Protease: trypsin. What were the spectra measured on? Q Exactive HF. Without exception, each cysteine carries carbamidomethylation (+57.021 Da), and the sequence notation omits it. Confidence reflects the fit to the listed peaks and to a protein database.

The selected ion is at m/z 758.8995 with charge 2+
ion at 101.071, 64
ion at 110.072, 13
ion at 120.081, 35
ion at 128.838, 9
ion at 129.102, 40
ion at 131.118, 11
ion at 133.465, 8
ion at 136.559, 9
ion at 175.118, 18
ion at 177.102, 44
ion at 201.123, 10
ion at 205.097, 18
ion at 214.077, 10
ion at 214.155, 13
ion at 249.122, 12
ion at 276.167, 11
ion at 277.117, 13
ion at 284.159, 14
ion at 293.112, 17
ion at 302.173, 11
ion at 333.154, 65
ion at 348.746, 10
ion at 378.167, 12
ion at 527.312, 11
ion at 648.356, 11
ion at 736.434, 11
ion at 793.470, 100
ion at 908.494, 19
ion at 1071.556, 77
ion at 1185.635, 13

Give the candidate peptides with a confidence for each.
GFQIYDGPIHLTR 0.99

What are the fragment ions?
Q immonium at 101.071, H immonium at 110.072, F immonium at 120.081, y1 at 175.118, a2 at 177.102, b2 at 205.097, y2 at 276.167, b3 at 333.154, y7 at 793.470, y8 at 908.494, y9 at 1071.556

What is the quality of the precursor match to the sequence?
Taking 758.8990 as the calculated m/z, the error equals +0.7 ppm.